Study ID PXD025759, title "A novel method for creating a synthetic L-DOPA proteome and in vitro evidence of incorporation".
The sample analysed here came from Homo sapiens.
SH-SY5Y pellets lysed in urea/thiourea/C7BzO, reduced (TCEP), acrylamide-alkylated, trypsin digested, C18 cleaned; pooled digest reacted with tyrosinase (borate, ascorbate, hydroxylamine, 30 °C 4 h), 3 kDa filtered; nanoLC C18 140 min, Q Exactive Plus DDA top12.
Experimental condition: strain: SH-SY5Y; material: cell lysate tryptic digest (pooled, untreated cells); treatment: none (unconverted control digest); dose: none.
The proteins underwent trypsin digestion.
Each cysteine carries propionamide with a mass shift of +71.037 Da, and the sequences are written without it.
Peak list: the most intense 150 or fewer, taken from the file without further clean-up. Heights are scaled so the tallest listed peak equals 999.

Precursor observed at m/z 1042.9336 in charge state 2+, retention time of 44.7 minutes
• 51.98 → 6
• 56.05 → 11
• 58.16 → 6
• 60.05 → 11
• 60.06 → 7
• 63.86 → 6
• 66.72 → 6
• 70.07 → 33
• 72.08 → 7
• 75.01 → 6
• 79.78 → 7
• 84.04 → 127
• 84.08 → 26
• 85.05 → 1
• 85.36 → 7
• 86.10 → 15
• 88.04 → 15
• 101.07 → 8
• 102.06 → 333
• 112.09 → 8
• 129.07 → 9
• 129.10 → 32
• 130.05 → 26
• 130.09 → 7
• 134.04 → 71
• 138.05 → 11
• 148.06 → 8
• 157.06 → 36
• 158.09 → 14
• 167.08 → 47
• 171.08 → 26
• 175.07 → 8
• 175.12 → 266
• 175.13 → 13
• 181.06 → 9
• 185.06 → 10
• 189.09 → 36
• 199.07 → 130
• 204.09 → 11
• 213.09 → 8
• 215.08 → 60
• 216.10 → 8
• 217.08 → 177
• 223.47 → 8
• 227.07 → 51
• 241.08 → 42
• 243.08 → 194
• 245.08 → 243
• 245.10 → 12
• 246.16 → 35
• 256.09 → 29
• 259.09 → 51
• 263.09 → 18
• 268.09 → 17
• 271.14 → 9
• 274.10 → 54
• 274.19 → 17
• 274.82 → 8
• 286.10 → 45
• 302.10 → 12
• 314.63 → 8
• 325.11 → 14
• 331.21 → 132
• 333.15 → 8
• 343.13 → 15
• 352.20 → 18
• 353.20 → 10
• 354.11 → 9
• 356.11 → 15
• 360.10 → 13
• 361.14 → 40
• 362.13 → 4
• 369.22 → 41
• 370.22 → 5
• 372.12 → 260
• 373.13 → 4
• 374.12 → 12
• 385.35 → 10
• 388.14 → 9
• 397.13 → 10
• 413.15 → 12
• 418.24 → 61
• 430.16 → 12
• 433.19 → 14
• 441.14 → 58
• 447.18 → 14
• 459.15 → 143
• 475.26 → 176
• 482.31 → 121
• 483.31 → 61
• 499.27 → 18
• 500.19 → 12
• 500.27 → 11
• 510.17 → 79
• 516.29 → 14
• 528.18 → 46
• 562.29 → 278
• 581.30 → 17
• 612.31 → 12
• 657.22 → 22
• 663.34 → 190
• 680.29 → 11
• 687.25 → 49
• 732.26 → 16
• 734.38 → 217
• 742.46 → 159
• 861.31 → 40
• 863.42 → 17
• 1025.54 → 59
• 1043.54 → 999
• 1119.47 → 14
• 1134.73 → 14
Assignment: [-17.0265]-QMESSEGSSNTTEATSGSGVR, 99%
Mods: cyclisation to pyroglutamate on the N-terminus
Elemental formula: C79H129N25O39S
Bond coverage: 12 of 20
Protein: Retrotransposon-like protein 1 (RTL1, A6NKG5)
Residues: 22-42
Species: Homo sapiens
Neutral mass: 2083.853 Da
Residues whose order the peaks leave open: Q1-M2, S5-T12
Peak identities: 60.05 S immonium, 72.08 V immonium, 84.04 a1, 85.05 a1 iso1, 101.07 Q immonium, 102.06 E immonium, 112.09 R-NH3 immonium, 157.06 int SS-H2O, 158.09 y1-NH3, 171.08 int TS-H2O, 175.07 int SS, 175.12 y1, 189.09 int TS, 199.07 int ES-H2O, 215.08 a2, 216.10 int NT, 217.08 int ES, 243.08 b2, 256.09 int SEG-H2O, 274.10 int SEG, 274.19 y2, 331.21 y3, 354.11 b3-H2O, 361.14 int SSEG, 372.12 b3, 373.13 b3 iso1, 418.24 y4, 441.14 b4-H2O, 459.15 b4, 475.26 y5, 528.18 b5-H2O, 562.29 y6, 657.22 b6-H2O, 663.34 y7, 734.38 y8, 863.42 y9